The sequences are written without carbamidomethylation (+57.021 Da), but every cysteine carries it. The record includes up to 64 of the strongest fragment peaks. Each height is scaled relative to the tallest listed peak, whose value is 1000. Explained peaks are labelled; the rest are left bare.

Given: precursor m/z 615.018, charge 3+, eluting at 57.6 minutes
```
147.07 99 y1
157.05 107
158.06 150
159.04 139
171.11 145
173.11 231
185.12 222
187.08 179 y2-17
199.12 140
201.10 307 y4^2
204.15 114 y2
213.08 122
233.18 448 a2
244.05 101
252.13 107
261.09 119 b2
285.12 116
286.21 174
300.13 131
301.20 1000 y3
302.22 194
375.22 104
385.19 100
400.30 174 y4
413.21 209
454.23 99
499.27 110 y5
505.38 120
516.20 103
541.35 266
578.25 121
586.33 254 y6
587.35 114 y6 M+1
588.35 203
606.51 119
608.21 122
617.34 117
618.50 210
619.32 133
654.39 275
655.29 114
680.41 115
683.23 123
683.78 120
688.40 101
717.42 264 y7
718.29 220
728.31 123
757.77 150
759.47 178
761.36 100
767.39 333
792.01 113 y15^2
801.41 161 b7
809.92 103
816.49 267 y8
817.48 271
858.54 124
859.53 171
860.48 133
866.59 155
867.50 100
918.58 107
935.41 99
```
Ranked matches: {"FIPSLDQLIVMSVVPGK": "99%"}
Explained intensity: 34%
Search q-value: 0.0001
From protein: Ribulose-phosphate 3-epimerase (Nmar_0299, A9A411)
Taxon: Nitrosopumilus maritimus
Stretches of unproven order: F1-I2, P3-Q7

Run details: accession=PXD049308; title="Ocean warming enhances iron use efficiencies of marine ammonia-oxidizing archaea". The sample was taken from Nitrosopumilus maritimus SCM1. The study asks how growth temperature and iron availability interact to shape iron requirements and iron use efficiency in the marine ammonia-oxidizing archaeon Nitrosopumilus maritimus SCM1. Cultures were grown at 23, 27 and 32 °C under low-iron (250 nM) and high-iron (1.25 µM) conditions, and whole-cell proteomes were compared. Experimental condition: strain: SCM1; material: whole cells; medium: trace metal clean medium with 1 mM ammonia. The sample was digested using trypsin. Spectra were acquired on Orbitrap Fusion. Low-resolution MS/MS; allow 0.5 m/z on fragment masses.